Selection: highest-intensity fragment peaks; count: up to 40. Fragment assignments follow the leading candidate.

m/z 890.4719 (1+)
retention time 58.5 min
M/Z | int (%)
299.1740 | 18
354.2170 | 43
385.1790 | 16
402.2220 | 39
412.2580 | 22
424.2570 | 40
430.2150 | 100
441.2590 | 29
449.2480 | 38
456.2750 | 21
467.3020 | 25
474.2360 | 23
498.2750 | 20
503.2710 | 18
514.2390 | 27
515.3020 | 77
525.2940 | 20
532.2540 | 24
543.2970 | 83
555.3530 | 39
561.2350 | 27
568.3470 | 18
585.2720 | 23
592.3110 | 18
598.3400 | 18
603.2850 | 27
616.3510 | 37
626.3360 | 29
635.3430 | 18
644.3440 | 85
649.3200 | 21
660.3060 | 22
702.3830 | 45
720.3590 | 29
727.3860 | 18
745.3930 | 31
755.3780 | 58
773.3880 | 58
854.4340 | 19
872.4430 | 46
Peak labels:
- 592.3110: y5
- 649.3200: y6
- 720.3590: y7
- 299.1740: b4
- 430.2150: b5
- 543.2970: b6
- 644.3440: b7
- 773.3880: b8
- 525.2940: b6-H2O
- 626.3360: b7-H2O
- 755.3780: b8-H2O
- 402.2220: a5
- 515.3020: a6
- 616.3510: a7
- 745.3930: a8
- 872.4430: parent-H2O
Ranked matches:
- GLAGMLTEV	very strong
Calculated monoisotopic mass: 889.4579 Da; Precursor mass error: +7.5 ppm; Explained intensity: 55%; Bonds covered: 7 of 8; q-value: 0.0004; From protein: Intraflagellar transport protein 70B (IFT70B, Q8N4P2); Taxon: Homo sapiens; Precursor neutral mass: 889.465 Da

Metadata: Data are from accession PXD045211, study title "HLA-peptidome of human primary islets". Sample organism: Homo sapiens. The sample: material: pancreatic islets; clinical group: non-diabetic donor; treatment: none (untreated); extract: HLA class I-bound peptides (W6/32 immunoprecipitation). Undigested sample; no protease applied. Analysis was carried out on timsTOF SCP.